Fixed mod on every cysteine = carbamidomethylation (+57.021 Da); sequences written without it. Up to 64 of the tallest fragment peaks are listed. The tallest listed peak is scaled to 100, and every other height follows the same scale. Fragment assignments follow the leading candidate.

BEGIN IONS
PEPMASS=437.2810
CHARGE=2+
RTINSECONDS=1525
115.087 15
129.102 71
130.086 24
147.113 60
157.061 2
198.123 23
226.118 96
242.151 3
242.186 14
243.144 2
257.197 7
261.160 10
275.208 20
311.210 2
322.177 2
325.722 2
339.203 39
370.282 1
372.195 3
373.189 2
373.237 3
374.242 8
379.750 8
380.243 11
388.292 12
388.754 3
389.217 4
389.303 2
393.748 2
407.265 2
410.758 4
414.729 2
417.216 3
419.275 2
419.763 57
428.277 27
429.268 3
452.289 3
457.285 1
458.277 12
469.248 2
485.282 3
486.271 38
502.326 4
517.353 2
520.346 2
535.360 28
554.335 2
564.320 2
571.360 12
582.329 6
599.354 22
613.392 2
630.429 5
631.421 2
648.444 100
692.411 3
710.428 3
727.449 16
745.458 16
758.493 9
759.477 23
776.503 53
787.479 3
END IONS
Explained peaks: 129.102 -> y1-H2O; 130.086 -> y1-NH3; 147.113 -> y1; 198.123 -> a2; 226.118 -> b2; 242.151 -> internal-QL; 242.186 -> internal-LK; 257.197 -> y2-H2O; 261.160 -> internal-LF; 275.208 -> y2; 311.210 -> a3; 322.177 -> b3-NH3; 339.203 -> b3; 370.282 -> y3-H2O; 374.242 -> internal-LFL; 380.243 -> y6-NH3++; 388.292 -> y3; 388.754 -> y6++; 389.217 -> internal-QLF; 428.277 -> precursor-H2O++; 458.277 -> a4; 469.248 -> b4-NH3; 486.271 -> b4; 517.353 -> y4-H2O; 535.360 -> y4; 571.360 -> a5; 582.329 -> b5-NH3; 599.354 -> b5; 631.421 -> y5-NH3; 648.444 -> y5; 710.428 -> b6-NH3; 727.449 -> b6; 759.477 -> y6-NH3; 776.503 -> y6
Likeliest peptide: PQLFLKK
Reliability: high
Competing matches: none found
Theoretical neutral mass: 872.5484 Da
Measured neutral mass: 872.547 Da
Residues whose order the peaks leave open: none

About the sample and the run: Sample details: run type: standard. Tandem mass spectra were obtained by HCD. These are synthetic peptides, not a digest.